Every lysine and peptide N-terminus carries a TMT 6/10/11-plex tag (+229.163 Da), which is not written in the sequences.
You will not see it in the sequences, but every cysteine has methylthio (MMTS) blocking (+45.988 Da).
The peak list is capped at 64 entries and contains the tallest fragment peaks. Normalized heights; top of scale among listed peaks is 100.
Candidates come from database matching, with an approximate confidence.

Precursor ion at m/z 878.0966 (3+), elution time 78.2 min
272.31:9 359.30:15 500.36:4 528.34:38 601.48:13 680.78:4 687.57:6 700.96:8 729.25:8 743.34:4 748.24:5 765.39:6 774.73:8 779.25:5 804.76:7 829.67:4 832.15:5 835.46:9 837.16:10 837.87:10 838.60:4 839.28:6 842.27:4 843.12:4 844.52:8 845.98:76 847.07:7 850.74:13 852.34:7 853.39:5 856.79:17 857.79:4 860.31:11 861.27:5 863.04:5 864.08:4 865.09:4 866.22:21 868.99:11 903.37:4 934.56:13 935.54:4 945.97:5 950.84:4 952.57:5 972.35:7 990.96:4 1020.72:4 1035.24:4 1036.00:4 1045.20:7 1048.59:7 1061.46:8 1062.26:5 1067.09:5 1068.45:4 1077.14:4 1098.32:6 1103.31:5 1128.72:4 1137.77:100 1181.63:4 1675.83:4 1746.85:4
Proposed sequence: GQIPPLVTTDCM[+15.9949]IQDQGNASPR - highly likely, 90%
Chemical formula: C106[13C]4H183N30[15N]O37S3 | Explained intensity: 43% | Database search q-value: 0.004 | Species: Homo sapiens
Explained peaks: 1137.77 [b19(2+)]; 528.34 [b3]; 359.30 [y3]; 601.48 [y6]; 934.56 [b7]; 835.46 [b6]; 272.31 [y2]; 844.52 [y8]; 700.96 [b11(2+)]; 729.25 [y7]; 972.35 [y9]; 1045.20 [b17(2+)]; 765.39 [b12-H2O(2+)]; 952.57 [b15(2+)]; 1128.72 [b19-H2O(2+)]; 1068.45 [y10-NH3]; 500.36 [a3]; 1036.00 [b17-H2O(2+)]; 935.54 [b7 M+1]

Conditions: Material from Homo sapiens was analysed. Enzyme: trypsin. Recorded with CID fragmentation (instrument: Orbitrap Fusion Lumos). Expect fragment mass errors of up to 0.5 m/z.